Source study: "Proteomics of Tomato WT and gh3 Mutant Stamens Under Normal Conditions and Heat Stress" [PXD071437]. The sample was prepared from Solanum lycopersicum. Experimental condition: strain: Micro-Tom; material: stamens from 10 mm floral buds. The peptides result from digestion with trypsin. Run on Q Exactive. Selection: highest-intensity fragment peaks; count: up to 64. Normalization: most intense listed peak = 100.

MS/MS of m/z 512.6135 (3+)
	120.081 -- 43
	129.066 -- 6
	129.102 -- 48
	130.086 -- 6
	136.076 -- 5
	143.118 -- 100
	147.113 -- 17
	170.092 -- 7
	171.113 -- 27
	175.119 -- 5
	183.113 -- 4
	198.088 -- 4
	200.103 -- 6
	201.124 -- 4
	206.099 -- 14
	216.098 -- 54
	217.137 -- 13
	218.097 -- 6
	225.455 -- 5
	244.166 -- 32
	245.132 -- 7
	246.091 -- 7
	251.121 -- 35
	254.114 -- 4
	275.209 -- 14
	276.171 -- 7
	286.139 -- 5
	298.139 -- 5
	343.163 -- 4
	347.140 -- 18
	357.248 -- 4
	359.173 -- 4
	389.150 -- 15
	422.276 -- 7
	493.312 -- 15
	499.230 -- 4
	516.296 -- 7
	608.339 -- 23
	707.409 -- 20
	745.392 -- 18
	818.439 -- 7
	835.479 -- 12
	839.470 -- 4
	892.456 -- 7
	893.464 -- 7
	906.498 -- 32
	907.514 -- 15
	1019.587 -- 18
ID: GLTNMLAQVDAFKK, probability 99%
Chemical formula: C68H114N18O20S | Theoretical neutral mass: 1534.8177 Da | Matched intensity: 75% | Backbone bonds with an ion: 9 of 13 | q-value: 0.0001 | Protein match: PROP1-like PPR domain-containing protein (LOC778342, A0A3Q7J6U5) | Protein positions: 603-616 | Taxon: Solanum lycopersicum | Measured neutral mass: 1534.819 Da | Residues the ladder does not order: G1-L2, T3-M5, A7-Q8
Peak annotations: 147.113 = y1 +K | 275.209 = y2 +K | 422.276 = y3 +F | 493.312 = y4 +A | 608.339 = y5 +D | 707.409 = y6 +V | 906.498 = y8 +AQ | 1019.587 = y9 +L | 171.113 = b2 +GL | 129.102 = y1-H2O | 130.086 = y1-NH3 | 818.439 = y7-NH3 | 499.230 = b5-H2O | 143.118 = a2 | 244.166 = a3 | 198.088 = internal-TN-H2O | 200.103 = internal-AQ | 216.098 = internal-TN | 217.137 = internal-ML-CO | 218.097 = internal-NM-CO | 245.132 = internal-ML | 246.091 = internal-NM | 276.171 = internal-FK | 286.139 = internal-VDA | 343.163 = internal-QVD | 347.140 = internal-TNM | 359.173 = internal-NML | 120.081 = F immonium